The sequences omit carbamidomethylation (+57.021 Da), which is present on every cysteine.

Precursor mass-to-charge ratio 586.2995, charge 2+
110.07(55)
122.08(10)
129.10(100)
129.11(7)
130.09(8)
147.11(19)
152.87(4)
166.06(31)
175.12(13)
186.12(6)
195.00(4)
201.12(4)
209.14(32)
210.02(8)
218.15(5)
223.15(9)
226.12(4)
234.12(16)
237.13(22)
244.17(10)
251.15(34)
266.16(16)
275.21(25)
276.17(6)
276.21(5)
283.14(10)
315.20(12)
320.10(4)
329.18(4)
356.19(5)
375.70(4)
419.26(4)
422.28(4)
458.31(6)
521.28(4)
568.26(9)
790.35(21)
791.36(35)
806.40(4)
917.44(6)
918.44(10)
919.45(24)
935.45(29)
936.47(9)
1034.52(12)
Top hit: HVEAMNASGKK (prob. 99%)
PTMs: none
Elemental formula: C48H82N16O16S
Theoretical neutral mass: 1170.5815 Da
Precursor mass error: +2.5 ppm
Share of listed intensity explained: 52%
Bond coverage: 7 of 10
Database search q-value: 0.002
Neutral mass: 1170.584 Da
Residues whose order the peaks leave open: A4-M5, N6-A7, S8-G9
Interpreted peaks:
110.07(55) = immonium H
122.08(10) = n/a
129.10(100) = y1-H2O
129.11(7) = n/a
130.09(8) = y1-NH3
147.11(19) = y1
152.87(4) = n/a
166.06(31) = n/a
175.12(13) = n/a
186.12(6) = n/a
195.00(4) = n/a
201.12(4) = n/a
209.14(32) = a2
210.02(8) = n/a
218.15(5) = n/a
223.15(9) = n/a
226.12(4) = n/a
234.12(16) = n/a
237.13(22) = b2
244.17(10) = n/a
251.15(34) = n/a
266.16(16) = n/a
275.21(25) = y2
276.17(6) = n/a
276.21(5) = n/a
283.14(10) = n/a
315.20(12) = y3-NH3
320.10(4) = n/a
329.18(4) = n/a
356.19(5) = n/a
375.70(4) = n/a
419.26(4) = y4
422.28(4) = n/a
458.31(6) = n/a
521.28(4) = n/a
568.26(9) = b5
790.35(21) = n/a
791.36(35) = n/a
806.40(4) = y8
917.44(6) = y9-H2O
918.44(10) = y9-NH3
919.45(24) = n/a
935.45(29) = y9
936.47(9) = n/a
1034.52(12) = y10

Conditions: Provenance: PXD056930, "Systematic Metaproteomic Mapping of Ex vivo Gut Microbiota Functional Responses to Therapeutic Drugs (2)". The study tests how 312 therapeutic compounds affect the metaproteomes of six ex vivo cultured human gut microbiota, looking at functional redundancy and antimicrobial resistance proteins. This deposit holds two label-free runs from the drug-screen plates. Cleavage enzyme: trypsin. Fragmentation: HCD; instrument: Orbitrap Exploris 480.